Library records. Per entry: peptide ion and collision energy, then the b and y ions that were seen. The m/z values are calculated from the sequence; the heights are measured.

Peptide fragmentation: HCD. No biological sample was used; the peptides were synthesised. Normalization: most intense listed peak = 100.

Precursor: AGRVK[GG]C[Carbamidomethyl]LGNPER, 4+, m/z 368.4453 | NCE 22
175.119 10 y(1)
201.111 94 y(3)^2
258.132 1 y(4)^2
262.806 1 b(6)^3
285.167 3 b(3)
300.501 3 b(7)^3
304.162 23 y(2)
313.690 3 b(5)^2
319.508 4 b(8)^3
343.185 3 y(6)^2
357.522 4 b(9)^3
384.235 3 b(4)
393.706 9 b(6)^2
401.214 100 y(3)
450.248 18 b(7)^2
467.246 4 y(11)^3
478.758 31 b(8)^2
515.257 8 y(4)
535.780 12 b(9)^2
572.279 4 y(5)
626.373 5 b(5)
786.404 3 b(6)
899.488 2 b(7)
956.509 2 b(8)

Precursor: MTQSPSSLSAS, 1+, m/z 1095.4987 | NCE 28
361.154 7 b(3)
448.186 22 b(4)
632.271 9 b(6)
648.320 100 y(7)
719.303 9 b(7)
735.352 22 y(8)
832.387 27 b(8)
919.419 14 b(9)
990.456 14 b(10)

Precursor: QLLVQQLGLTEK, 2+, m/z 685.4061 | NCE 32
147.113 26 y(1)
242.150 100 b(2)
276.155 22 y(2)
355.234 93 b(3)
377.203 58 y(3)
454.302 11 b(4)
458.759 6 y(8)^2
490.287 20 y(4)
508.293 4 y(9)^2
547.309 92 y(5)
564.835 1 y(10)^2
582.361 9 b(5)
621.377 1 y(11)^2
660.393 61 y(6)
710.420 2 b(6)
788.451 48 y(7)
916.510 82 y(8)
1015.578 74 y(9)
1128.662 71 y(10)
1223.699 1 b(11)
1241.746 4 y(11)

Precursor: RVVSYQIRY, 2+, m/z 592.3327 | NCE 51
182.081 12 y(1)
256.177 14 b(2)
338.182 7 y(2)
355.245 25 b(3)
367.203 12 b(6)^2
442.277 100 b(4)
451.266 6 y(3)
579.325 13 y(4)
605.341 88 b(5)
733.399 22 b(6)
742.388 3 y(5)
829.420 9 y(6)
846.483 5 b(7)
928.489 5 y(7)
1027.557 4 y(8)

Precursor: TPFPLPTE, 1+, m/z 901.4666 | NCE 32
199.108 25 b(2)
249.108 8 y(2)
346.161 100 y(3)
443.229 23 b(4)
459.245 7 y(4)
556.298 49 y(5)
703.366 11 y(6)
754.413 2 b(7)
800.419 4 y(7)

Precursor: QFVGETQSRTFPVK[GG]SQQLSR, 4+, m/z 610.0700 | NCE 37
175.119 18 y(1)
262.151 13 y(2)
276.134 9 b(2)
375.235 14 y(3)
480.765 6 y(7)^2
503.294 32 y(4)
530.299 4 y(8)^2
578.825 15 y(9)^2
631.352 30 y(5)
718.384 100 y(6)
739.375 15 b(13)^2
824.450 12 y(13)^2
860.444 4 b(14)^2
888.479 13 y(14)^2
939.003 15 y(15)^2
960.522 33 y(7)
1003.524 5 y(16)^2
1032.019 19 b(17)^2
1059.591 10 y(8)
1156.643 9 y(9)

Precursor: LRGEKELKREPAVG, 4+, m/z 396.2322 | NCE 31
175.108 6 y(2)
270.192 2 b(2)
292.679 2 b(5)^2
327.214 1 b(3)
357.201 11 b(6)^2
413.743 5 b(7)^2
413.910 8 b(10)^3
446.261 11 b(11)^3
456.257 11 b(4)
469.940 100 b(12)^3
502.963 5 b(13)^3
555.841 1 b(9)^2
584.352 9 b(5)
620.362 5 b(10)^2
668.888 2 b(11)^2
704.407 12 b(12)^2
713.394 5 b(6)

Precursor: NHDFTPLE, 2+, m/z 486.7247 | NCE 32
148.060 55 y(1)
252.109 36 b(2)
261.145 13 y(2)
308.130 4 b(5)^2
356.656 5 b(6)^2
358.197 18 y(3)
367.136 25 b(3)
459.245 5 y(4)
514.204 24 b(4)
615.252 100 b(5)
712.305 4 b(6)
825.389 6 b(7)

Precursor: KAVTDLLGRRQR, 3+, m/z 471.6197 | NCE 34
175.119 37 y(1)
200.139 6 b(2)
258.145 6 b(5)^2
299.208 3 b(3)
303.178 3 y(2)
371.229 3 b(7)^2
393.246 2 y(6)^2
449.788 40 y(7)^2
459.279 2 y(3)
507.302 8 y(8)^2
515.282 2 b(5)
555.841 2 b(10)^2
557.826 30 y(9)^2
607.360 59 y(10)^2
642.878 100 y(11)^2